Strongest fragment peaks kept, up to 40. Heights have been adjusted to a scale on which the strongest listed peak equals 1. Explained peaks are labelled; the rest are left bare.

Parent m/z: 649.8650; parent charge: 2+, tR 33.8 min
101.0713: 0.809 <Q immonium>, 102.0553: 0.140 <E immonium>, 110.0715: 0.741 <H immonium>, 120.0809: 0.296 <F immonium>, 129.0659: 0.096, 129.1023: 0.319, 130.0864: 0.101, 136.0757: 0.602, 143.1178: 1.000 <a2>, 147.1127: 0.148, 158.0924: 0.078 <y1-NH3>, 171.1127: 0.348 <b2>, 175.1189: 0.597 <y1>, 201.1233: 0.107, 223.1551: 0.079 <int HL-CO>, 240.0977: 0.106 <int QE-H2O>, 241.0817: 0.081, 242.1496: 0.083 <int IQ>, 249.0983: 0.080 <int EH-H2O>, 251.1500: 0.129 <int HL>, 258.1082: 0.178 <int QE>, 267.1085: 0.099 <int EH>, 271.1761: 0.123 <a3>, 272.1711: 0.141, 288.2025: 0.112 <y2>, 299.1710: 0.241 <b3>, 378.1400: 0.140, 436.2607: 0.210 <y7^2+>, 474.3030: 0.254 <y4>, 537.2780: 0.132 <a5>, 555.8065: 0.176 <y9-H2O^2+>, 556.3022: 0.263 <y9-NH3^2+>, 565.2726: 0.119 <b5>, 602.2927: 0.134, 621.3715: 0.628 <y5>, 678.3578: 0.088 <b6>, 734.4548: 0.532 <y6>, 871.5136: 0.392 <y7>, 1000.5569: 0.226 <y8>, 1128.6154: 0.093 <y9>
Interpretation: GIQEHLFSVLR (very strong)
Modified residues: none
Intensity explained: 82%
Bond coverage: 8 of 10
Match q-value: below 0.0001
Neutral mass: 1297.715 Da
Residues the ladder does not order: G1-I2, S8-V9

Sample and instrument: The sample under study is from Aliivibrio salmonicida LFI1238. Sample details: strain: LFI1238; medium: minimal medium with 1% beta-chitin as sole carbon source; time: mid-exponential phase. The protease here was trypsin. Data were collected with HCD fragmentation on Q Exactive.